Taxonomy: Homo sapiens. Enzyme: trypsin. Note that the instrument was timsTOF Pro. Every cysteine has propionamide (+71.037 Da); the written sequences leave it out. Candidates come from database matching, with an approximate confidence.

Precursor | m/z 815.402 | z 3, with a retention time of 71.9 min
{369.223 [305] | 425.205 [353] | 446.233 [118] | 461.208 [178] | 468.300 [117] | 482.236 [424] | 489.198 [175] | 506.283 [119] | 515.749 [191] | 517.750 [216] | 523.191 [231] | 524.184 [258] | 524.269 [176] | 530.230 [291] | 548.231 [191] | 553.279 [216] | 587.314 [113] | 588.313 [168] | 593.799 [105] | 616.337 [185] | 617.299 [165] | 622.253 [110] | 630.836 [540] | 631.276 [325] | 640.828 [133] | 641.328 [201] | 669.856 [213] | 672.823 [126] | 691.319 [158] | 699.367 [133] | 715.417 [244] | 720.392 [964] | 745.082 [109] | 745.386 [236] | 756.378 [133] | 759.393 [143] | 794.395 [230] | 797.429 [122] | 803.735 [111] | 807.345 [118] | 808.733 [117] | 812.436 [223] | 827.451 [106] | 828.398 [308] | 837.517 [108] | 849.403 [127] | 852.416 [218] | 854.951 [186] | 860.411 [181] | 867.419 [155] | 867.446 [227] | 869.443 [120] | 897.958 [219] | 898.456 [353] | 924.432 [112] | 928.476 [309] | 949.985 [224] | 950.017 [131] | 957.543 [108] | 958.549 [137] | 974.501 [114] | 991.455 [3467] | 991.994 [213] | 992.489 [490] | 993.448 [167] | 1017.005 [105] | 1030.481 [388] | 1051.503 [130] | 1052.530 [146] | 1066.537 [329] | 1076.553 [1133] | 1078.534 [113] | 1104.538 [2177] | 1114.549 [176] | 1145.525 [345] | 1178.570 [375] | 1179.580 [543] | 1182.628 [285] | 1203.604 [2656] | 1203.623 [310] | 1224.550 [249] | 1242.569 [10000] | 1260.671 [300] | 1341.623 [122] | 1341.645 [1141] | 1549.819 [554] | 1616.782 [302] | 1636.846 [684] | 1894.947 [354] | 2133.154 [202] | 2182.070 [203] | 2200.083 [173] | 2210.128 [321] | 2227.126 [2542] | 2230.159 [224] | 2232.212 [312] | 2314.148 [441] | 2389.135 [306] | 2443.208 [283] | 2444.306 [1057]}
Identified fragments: b12^2+ 640.828 | b12^2+ M+1 641.328 | b7 699.367 | y12^2+ 759.393 | b8 812.436 | y6 852.416 | b18^2+ 991.994 | b18^2+ M+1 992.489 | y8 1051.503
Match: KGTSEPVLDPQQIQAFDQLCR, 0.55 / ESPFSTSASPLLSGSQHFDVPPR with an M+1 precursor, 0.20 / other, 0.25
Neutral mass: 2443.184 Da